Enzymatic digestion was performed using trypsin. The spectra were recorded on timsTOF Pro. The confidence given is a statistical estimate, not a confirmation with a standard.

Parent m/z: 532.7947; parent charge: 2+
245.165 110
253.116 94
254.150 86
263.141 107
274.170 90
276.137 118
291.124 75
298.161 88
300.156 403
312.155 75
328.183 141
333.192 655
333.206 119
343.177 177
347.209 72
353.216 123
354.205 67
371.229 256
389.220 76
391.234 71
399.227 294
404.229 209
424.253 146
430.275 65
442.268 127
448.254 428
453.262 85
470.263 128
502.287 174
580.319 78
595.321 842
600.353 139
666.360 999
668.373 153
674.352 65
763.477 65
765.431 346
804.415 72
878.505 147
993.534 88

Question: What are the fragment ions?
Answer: {"263.141": "y2", "391.234": "y3", "448.254": "y4", "595.321": "y5", "298.161": "y5²⁺", "666.360": "y6", "765.431": "y7", "878.505": "y8", "993.534": "y9", "300.156": "b3", "399.227": "b4", "470.263": "b5", "674.352": "b7", "371.229": "a4", "442.268": "a5", "333.192": "internal-FGK", "404.229": "internal-AFGK"}

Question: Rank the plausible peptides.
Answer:
1. ADLVAFGKPF (very strong)